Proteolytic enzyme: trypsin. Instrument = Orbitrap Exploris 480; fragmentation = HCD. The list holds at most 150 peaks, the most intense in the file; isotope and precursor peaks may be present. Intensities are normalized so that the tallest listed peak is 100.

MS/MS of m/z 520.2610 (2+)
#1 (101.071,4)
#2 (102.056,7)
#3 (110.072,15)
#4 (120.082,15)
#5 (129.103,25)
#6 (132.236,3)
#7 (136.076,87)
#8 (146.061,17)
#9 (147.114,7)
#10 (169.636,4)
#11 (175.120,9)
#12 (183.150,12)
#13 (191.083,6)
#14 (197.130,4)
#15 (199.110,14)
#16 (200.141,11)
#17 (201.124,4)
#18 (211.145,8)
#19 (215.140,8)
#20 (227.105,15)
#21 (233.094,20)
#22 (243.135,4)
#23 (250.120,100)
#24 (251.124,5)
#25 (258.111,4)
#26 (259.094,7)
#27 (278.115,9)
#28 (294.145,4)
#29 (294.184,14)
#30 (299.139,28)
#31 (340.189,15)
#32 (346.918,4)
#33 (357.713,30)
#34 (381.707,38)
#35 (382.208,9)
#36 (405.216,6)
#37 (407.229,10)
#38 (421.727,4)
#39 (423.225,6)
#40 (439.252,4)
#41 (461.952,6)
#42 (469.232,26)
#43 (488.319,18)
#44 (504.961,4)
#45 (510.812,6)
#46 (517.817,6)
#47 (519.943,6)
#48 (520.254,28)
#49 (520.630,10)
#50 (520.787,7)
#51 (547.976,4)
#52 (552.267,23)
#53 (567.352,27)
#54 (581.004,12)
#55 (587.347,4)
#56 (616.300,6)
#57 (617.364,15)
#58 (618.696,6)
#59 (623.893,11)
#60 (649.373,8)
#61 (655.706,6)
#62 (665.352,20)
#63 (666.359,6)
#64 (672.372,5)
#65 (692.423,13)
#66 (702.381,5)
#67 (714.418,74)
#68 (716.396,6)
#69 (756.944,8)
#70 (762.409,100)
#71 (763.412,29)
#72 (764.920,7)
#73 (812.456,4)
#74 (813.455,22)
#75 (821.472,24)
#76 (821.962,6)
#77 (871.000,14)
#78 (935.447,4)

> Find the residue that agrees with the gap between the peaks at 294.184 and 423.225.
Spacing 129.041 -> glutamate (E), residue mass 129.043.

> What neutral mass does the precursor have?
Applying (m/z − 1.00728) × 2 yields 1038.507 Da.

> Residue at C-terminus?
Lysine, symbol K.

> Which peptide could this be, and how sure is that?
1) NYPIEEFK (confidence 0.99)

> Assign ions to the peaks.
102.056 [immonium E], 120.082 [immonium F], 129.103 [y(1)-H2O], 136.076 [immonium Y], 147.114 [y(1)], 250.120 [a(2)], 251.124 [a(2) 13C], 278.115 [b(2)], 294.184 [y(2)], 340.189 [internal PIE], 381.707 [y(6)^2], 382.208 [y(6)^2 13C], 405.216 [y(3)-H2O], 423.225 [y(3)], 469.232 [internal PIEE], 552.267 [y(4)], 616.300 [internal PIEEF], 665.352 [y(5)], 666.359 [y(5) 13C], 762.409 [y(6)], 763.412 [y(6) 13C]

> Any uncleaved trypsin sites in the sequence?
Missed sites: 0.